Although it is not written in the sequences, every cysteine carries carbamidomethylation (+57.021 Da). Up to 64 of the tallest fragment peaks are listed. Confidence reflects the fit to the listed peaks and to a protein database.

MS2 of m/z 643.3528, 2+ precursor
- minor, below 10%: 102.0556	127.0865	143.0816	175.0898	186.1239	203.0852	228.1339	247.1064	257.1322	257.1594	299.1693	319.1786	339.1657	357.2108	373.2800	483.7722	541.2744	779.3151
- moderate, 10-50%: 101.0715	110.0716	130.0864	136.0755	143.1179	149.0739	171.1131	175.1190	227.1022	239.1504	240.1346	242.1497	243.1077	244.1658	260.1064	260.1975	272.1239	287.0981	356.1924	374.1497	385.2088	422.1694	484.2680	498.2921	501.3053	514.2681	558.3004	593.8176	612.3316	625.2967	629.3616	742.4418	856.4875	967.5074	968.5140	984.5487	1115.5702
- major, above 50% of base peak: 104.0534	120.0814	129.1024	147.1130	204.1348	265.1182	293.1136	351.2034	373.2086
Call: VAMQNIQKPEK - very strong
Modifications: none; Chemical formula: C55H96N16O17S; Calculated monoisotopic mass: 1284.6860 Da; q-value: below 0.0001
Explained peaks:
- Imm-Q, 101.0715
- Imm-E, 102.0556
- Imm-M, 104.0534
- y1-H2O, 129.1024
- y1-NH3, 130.0864
- a2, 143.1179
- y1, 147.1130
- b2, 171.1131
- QNI internal, 356.1924
- y3, 373.2086
- MQN internal, 374.1497
- y8-H2O^2, 483.7722
- y4, 501.3053
- y9^2, 558.3004
- y10^2, 593.8176
- y5-NH3, 612.3316
- y5, 629.3616
- y6, 742.4418
- y7, 856.4875
- y8, 984.5487

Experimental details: Digestion of the proteins employed trypsin. Fragmented by HCD.